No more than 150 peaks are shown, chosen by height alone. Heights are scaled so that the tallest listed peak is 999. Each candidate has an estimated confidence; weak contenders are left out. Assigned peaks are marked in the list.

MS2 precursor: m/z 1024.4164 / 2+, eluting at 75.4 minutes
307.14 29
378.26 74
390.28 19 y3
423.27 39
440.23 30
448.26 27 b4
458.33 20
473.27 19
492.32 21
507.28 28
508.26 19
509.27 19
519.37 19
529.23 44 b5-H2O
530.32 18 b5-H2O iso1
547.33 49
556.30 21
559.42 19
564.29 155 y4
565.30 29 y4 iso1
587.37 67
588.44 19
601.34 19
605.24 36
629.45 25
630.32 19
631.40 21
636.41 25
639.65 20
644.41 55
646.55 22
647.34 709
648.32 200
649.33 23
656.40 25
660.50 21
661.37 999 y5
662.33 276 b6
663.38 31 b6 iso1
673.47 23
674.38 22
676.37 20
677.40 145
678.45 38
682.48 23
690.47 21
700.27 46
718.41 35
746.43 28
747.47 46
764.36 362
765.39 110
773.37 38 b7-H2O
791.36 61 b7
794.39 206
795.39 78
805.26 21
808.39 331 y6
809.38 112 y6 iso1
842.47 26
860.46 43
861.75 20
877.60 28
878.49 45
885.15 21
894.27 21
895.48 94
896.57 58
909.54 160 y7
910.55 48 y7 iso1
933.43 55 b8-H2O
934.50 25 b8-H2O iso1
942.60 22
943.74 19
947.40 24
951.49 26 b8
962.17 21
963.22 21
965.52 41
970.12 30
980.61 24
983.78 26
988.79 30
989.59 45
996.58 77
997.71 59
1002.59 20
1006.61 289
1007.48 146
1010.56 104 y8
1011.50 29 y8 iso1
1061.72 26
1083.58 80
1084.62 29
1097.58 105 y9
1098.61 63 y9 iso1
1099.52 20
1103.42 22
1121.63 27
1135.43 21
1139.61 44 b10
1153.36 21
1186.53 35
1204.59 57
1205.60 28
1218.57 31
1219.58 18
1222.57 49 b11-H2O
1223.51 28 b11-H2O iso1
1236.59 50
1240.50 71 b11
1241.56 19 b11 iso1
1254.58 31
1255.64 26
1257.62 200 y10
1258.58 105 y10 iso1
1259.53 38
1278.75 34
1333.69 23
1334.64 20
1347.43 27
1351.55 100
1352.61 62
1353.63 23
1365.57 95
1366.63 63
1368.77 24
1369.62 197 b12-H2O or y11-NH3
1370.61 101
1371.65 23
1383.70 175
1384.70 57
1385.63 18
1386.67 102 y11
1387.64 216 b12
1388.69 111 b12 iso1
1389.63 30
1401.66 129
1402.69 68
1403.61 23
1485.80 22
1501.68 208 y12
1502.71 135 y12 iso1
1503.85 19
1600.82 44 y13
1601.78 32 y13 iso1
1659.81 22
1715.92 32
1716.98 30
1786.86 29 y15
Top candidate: TC[Carbamidomethyl]ADVDEC[Carbamidomethyl]STTFPC[Propionamide]SQR (70%)

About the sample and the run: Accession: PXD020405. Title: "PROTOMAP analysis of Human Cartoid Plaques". In terms of species, the sample is from Homo sapiens. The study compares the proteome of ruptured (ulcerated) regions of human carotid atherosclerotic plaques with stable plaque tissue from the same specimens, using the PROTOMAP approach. Experimental condition: material: carotid atherosclerotic plaque tissue; clinical group: carotid atherosclerosis; method: SDS-PAGE in-gel tryptic digest, label-free LC-MS/MS; fraction: gel band 1. Enzymatic digestion was performed using trypsin. Spectra were acquired by CID fragmentation. Expect fragment mass errors of up to 0.5 m/z.